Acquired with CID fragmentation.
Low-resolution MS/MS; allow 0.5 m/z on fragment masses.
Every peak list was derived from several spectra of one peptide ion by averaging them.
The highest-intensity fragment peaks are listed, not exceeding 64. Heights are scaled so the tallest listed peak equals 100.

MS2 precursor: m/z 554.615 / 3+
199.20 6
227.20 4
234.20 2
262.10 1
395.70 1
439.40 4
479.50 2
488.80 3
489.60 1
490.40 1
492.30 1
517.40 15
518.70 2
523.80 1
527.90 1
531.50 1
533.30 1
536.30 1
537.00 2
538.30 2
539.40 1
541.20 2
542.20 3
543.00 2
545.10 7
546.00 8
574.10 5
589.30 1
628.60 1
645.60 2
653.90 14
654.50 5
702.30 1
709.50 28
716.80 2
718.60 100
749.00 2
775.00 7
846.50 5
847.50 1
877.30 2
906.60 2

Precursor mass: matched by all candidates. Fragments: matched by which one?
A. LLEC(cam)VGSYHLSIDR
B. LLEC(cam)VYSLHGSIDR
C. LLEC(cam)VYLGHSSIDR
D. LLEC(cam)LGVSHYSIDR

D, that is, LLEC(cam)LGVSHYSIDR.

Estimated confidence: very strong, 99%
Peak identities:
| m/z | ion |
|---|---|
| 199.20 | a2+ |
| 227.20 | b2+ |
| 439.40 | y7++ |
| 488.80 | y8++ |
| 517.40 | y9++ |
| 574.10 | y10++ |
| 653.90 | y11++ |
| 709.50 | y12-H2O++ |
| 718.60 | y12++ |
| 775.00 | y13++ |